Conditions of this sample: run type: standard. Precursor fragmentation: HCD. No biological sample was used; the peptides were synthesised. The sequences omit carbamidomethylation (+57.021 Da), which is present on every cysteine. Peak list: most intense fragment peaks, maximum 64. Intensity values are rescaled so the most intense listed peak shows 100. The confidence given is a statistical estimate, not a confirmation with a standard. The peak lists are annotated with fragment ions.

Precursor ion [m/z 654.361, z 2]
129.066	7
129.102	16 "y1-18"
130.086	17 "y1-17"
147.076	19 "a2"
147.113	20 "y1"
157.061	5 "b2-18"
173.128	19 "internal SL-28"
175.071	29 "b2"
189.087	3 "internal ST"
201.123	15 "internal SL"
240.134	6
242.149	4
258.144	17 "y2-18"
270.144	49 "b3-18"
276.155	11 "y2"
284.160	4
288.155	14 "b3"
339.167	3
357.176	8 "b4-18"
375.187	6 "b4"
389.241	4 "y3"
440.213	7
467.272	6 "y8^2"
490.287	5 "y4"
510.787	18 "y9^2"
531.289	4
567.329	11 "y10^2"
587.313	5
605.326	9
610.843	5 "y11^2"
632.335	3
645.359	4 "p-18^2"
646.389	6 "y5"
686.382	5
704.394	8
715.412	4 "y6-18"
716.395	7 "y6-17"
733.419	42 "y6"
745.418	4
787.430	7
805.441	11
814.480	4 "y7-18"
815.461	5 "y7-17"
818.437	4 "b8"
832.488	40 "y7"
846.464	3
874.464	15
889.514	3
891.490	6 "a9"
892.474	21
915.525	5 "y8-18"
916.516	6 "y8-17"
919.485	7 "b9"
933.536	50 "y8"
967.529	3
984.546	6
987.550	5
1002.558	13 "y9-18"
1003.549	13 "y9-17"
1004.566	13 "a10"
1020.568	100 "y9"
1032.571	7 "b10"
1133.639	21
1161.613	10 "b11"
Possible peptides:
1) SSLSTVSRTLEK (confidence 99%)
Modifications: none
Calculated monoisotopic mass: 1306.7092 Da
Share of listed intensity explained: 79%
Bonds covered: 11 of 11
Stretches of unproven order: none